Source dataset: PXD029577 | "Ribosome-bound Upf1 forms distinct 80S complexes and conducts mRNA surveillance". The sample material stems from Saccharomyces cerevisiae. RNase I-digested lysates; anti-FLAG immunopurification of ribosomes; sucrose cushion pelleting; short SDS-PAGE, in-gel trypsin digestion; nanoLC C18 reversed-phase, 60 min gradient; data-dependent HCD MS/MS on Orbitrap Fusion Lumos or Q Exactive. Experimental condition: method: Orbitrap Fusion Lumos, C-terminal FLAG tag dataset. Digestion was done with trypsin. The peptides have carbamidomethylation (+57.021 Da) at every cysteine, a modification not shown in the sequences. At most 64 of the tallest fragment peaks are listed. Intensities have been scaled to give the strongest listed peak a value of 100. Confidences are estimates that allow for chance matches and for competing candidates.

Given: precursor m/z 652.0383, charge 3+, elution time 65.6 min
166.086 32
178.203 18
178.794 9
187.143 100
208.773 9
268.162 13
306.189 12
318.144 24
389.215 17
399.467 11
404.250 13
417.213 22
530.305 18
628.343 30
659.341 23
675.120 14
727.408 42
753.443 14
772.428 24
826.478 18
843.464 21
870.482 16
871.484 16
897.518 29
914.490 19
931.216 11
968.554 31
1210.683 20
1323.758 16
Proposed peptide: TIPGYVLELAAVVSHLGSK
Chance of being right: 99%
Not ruled out: none
Modifications: none | Chemical formula: C90H148N22O26 | Precursor error: -0.2 ppm | Matched intensity: 60% | Bond coverage: 9 of 18 | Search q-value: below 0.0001
Fragment annotation: 187.143 -> a2 | 727.408 -> y7 | 968.554 -> y10 | 628.343 -> y6 | 897.518 -> y9 | 318.144 -> internal PGY | 659.341 -> internal PGYVLE | 417.213 -> internal PGYV | 1210.683 -> y12 | 826.478 -> y8 | 1323.758 -> y13 | 870.482 -> y17 2+ | 404.250 -> y4